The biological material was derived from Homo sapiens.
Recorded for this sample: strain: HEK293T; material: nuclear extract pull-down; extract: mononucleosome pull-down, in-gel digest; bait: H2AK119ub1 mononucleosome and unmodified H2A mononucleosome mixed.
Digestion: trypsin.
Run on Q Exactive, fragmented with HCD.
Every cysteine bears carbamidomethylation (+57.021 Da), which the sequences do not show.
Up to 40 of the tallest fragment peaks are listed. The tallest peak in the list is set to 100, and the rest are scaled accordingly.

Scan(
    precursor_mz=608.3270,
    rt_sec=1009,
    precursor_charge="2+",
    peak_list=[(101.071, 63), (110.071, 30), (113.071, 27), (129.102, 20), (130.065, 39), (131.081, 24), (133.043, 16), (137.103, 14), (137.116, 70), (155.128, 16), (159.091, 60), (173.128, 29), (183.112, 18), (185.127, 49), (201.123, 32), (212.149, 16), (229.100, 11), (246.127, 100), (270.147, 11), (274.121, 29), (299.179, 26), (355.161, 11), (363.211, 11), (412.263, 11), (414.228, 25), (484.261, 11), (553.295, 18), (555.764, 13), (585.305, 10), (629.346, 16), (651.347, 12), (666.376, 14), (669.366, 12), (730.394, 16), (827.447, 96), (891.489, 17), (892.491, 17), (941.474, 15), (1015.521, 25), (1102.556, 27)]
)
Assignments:
| m/z | ion |
|---|---|
| 173.128 | a2 |
| 183.112 | b2-H2O |
| 185.127 | y1 |
| 201.123 | b2 |
| 270.147 | b3-H2O |
| 414.228 | y7^2 |
| 629.346 | y5 |
| 730.394 | y6 |
| 827.447 | y7 |
| 1015.521 | y9 |
| 1102.556 | y10 |
Interpretation: ISSTPTTETIR[Label:13C(6)15N(4)] (confident)
Monoisotopic mass: 1214.6382 Da | Precursor error: +1.0 ppm | Cleavages seen: 6 of 10 | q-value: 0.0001 | Protein: ATPase family AAA domain-containing protein 5 (ATAD5, Q96QE3) | Location: 600-610 | Organism: Homo sapiens | Order taken from the database: S3-T4, T7-I10